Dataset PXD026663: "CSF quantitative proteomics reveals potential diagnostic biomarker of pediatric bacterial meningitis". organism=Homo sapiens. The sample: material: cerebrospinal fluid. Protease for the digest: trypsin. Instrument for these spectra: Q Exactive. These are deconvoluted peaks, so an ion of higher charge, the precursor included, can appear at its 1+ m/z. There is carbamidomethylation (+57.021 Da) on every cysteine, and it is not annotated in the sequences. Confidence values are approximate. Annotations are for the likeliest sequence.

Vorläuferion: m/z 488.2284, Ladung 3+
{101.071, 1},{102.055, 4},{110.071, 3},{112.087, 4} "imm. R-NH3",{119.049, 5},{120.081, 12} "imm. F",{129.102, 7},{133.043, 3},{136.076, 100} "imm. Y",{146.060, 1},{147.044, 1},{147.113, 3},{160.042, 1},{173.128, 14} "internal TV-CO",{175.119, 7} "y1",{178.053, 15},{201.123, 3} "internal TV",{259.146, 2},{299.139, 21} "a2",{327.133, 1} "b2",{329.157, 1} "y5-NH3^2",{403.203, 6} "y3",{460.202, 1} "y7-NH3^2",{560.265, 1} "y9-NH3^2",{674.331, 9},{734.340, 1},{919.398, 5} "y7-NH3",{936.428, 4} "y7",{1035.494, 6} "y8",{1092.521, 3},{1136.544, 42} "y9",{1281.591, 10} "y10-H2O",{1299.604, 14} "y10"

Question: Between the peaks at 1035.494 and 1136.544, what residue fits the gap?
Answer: The residue mass of threonine (T) is 101.048, which matches the gap of 101.050.

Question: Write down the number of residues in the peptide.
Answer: 11 residues in total.

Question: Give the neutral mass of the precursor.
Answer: Neutral mass: 1461.663 Da; formula: (m/z − 1.00728) × 3.

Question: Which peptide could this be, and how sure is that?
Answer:
  YYTVFDRDNNR	almost certain, 99%

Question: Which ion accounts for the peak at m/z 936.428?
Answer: The signal at m/z 936.428 corresponds to y7, namely the last 7 residues (FDRDNNR), charge 1+.

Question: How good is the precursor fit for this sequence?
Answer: The calculated value is m/z 488.2285, and the resulting error is -0.2 ppm.

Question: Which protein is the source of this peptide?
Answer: Cathepsin D (CTSD, P07339), residues 393 to 403.